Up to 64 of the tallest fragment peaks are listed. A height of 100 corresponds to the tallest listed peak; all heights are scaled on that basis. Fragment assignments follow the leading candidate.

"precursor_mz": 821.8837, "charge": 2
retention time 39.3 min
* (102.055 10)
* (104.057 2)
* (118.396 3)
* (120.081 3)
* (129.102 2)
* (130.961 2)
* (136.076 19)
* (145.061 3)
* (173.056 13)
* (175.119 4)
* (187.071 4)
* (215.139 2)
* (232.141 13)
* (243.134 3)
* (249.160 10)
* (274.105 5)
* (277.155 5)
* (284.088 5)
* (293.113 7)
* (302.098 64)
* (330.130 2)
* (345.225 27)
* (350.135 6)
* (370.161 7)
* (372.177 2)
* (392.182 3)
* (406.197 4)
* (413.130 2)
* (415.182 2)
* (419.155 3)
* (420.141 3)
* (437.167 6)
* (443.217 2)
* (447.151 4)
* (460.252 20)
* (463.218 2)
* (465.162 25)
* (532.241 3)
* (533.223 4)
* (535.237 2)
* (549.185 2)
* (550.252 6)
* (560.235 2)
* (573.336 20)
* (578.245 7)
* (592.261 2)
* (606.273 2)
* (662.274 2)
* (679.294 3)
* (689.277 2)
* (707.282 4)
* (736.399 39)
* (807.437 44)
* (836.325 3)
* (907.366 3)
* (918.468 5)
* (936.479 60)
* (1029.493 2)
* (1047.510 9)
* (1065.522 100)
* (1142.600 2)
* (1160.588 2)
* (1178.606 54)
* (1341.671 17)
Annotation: y9 at 1065.522; b3 at 302.098; y8 at 936.479; y10 at 1178.606; y7 at 807.437; y6 at 736.399; y3 at 345.225; b4 at 465.162; y4 at 460.252; y5 at 573.336; immonium Y at 136.076; y11 at 1341.671; b2 at 173.056; y2 at 232.141; internal YL-CO at 249.160; immonium E at 102.055; y9-H2O at 1047.510; internal EY at 293.113; b5 at 578.245; a4 at 437.167; a5 at 550.252; internal GEY at 350.135; internal YL at 277.155; b3-H2O at 284.088; a3 at 274.105; y8-H2O at 918.468; b6 at 707.282; b4-H2O at 447.151; internal GE at 187.071; y1 at 175.119; internal EYL at 406.197; b8 at 907.366; a2 at 145.061; internal LE at 243.134; b7 at 836.325; a6 at 679.294; internal YLD at 392.182; b5-H2O at 560.235; internal GEYL at 463.218; internal EYLE at 535.237; internal LEE at 372.177; internal LE-CO at 215.139; b6-H2O at 689.277; internal EEA at 330.130; y10-H2O at 1160.588
Likeliest peptide: DGEYLEEAYLDIGR (confident)
Elemental formula: C72H107N17O27
Theoretical neutral mass: 1641.7522 Da
From protein: Membrane protein involved in aromatic hydrocarbon degradation (Celly_2305, F0RGD4)
Stretches of unproven order: D1-G2

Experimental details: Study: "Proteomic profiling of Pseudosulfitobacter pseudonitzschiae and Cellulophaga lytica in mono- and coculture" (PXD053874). The study covers Cellulophaga lytica and Pseudosulfitobacter pseudonitzschiae. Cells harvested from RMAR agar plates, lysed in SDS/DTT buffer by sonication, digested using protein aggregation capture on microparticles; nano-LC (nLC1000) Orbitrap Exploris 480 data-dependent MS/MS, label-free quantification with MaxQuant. Sample details: material: cells from agar colonies; medium: RMAR agar (1.2% agar). enzyme=trypsin. The mass spectrometer used was Orbitrap Exploris 480, with HCD as the fragmentation method.